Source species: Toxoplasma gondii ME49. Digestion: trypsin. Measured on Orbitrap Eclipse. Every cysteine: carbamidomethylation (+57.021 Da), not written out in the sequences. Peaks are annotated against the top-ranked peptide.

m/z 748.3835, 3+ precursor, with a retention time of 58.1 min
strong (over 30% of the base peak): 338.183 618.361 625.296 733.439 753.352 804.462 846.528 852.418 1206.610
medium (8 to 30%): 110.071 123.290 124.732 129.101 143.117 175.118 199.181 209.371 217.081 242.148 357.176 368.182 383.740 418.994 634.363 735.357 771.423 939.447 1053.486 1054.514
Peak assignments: 175.12 -> y1; 338.18 -> y2; 625.30 -> y5; 753.35 -> y6; 852.42 -> y7; 939.45 -> y8; 1053.49 -> y9; 634.36 -> b6; 733.44 -> b7; 846.53 -> b8; 199.18 -> a2; 217.08 -> internal DT; 242.15 -> internal LQ; 357.18 -> internal LQD; 110.07 -> H immonium
Sequences that fit:
1. LLQAHAVLQDTNSVQATDYR (99%)
Modified residues: none | Molecular formula: C96H155N29O33 | Calculated monoisotopic mass: 2242.1342 Da | Mass error: -2.5 ppm | Matched intensity: 64% | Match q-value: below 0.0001 | Species: Toxoplasma gondii | Residues whose order the peaks leave open: L1-A6, Q9-T11, A16-D18